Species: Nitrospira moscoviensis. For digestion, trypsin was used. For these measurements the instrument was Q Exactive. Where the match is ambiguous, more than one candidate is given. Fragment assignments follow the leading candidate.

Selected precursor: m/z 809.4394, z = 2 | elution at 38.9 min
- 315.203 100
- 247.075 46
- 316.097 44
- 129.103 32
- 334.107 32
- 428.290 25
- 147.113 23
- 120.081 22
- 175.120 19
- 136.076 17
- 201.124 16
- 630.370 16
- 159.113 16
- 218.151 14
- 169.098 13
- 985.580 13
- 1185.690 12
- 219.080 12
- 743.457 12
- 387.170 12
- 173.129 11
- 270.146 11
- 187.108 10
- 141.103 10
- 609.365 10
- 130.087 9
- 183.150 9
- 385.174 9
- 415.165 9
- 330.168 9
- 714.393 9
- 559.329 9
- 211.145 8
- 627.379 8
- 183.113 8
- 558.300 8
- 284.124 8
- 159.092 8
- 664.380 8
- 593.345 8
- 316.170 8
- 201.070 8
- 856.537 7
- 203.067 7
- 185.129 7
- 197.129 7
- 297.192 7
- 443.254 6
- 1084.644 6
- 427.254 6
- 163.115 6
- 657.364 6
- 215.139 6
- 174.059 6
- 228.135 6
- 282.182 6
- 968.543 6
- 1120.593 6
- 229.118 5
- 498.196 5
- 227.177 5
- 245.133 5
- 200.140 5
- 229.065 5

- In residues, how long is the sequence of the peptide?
  It has 15 residues.

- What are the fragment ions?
  y1-H2O (129.10), y1-NH3 (130.09), int. PA-CO (141.10), y1 (147.11), int. SV-CO (159.11), int. PA (169.10), int. LP-CO (183.15), int. LA (185.13), int. SV (187.11), y2-H2O (200.14), y2-NH3 (201.12), int. DS (203.07), int. LP (211.15), y2 (218.15), a2 (219.08), int. LL (227.18), b2-H2O (229.07), int. VE (229.12), int. ML (245.13), b2 (247.08), int. LPA (282.18), y3-H2O (297.19), y3 (315.20), b3-H2O (316.10), int. LAM (316.17), int. TVE (330.17), b3 (334.11), b4-H2O (415.17), int. ELLA (427.25), y4 (428.29), int. TVEL (443.25), y5 (559.33), y11^2+ (593.35), y6 (630.37), y7 (743.46), y8 (856.54), y9-NH3 (968.54), y9 (985.58), y10 (1084.64), y11 (1185.69)

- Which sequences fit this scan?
  MDSVTVELLAMLPAK
Est. probability: 99%

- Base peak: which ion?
  m/z 315.203: y3, the last 3 residues (PAK), charge 1+.

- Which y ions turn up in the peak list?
  y1, y2, y3, y4, y5, y6, y7, y8, y9, y10 and y11.

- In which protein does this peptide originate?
  Protein TolQ (tolQ, A0A0K2GHI7), residues 207 to 221.